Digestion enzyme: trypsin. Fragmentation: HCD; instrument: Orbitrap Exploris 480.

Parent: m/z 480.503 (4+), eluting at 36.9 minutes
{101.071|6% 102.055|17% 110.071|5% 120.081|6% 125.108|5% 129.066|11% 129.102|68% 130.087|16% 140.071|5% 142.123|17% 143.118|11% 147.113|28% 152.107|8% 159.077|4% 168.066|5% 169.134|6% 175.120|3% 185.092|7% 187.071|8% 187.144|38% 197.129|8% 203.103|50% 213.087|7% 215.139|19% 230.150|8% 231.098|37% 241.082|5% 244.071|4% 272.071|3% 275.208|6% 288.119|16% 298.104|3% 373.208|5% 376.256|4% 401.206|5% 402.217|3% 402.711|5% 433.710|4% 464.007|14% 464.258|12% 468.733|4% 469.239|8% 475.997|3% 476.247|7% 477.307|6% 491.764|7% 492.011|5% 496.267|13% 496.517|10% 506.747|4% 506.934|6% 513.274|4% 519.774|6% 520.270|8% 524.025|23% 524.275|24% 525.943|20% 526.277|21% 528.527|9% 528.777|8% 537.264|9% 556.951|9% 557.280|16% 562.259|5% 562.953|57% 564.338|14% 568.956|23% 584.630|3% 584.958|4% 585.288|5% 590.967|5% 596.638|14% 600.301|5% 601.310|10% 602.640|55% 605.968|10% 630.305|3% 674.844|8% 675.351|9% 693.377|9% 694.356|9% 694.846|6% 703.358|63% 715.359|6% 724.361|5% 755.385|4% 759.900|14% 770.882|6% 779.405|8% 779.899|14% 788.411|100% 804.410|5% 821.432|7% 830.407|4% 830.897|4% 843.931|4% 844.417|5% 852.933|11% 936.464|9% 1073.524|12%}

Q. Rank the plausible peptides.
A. LTEGLGFKHDQESTTKK
Confidence in the match: 99%

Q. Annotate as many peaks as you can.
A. 147.11 y1, 275.21 y2, 376.26 y3, 477.31 y4, 564.34 y5, 693.38 y6, 821.43 y7, 936.46 y8, 468.73 y8²⁺, 1073.52 y9, 537.26 y9²⁺, 601.31 y10²⁺, 674.84 y11²⁺, 703.36 y12²⁺, 469.24 y12³⁺, 759.90 y13²⁺, 506.93 y13³⁺, 788.41 y14²⁺, 525.94 y14³⁺, 852.93 y15²⁺, 568.96 y15³⁺, 602.64 y16³⁺, 215.14 b2, 401.21 b4, 129.10 y1-H2O, 130.09 y1-NH3, 230.15 y4-H2O²⁺, 804.41 y7-NH3, 402.22 y7-H2O²⁺, 402.71 y7-NH3²⁺, 694.36 y12-H2O²⁺, 694.85 y12-NH3²⁺, 779.41 y14-H2O²⁺, 779.90 y14-NH3²⁺, 843.93 y15-H2O²⁺, 844.42 y15-NH3²⁺, 197.13 b2-H2O, 187.14 a2, 373.21 a4, 476.00 parent-H2O⁴⁺, 476.25 parent-NH3⁴⁺, 159.08 internal EG-CO, 185.09 internal TT-H2O, 187.07 internal EG, 203.10 internal TT, 213.09 internal TE-H2O, 231.10 internal TE, 288.12 internal TEG, 101.07 imm. Q, 102.06 imm. E, 110.07 imm. H, 120.08 imm. F, 526.28 y14³⁺ isotope, 675.35 y11²⁺ isotope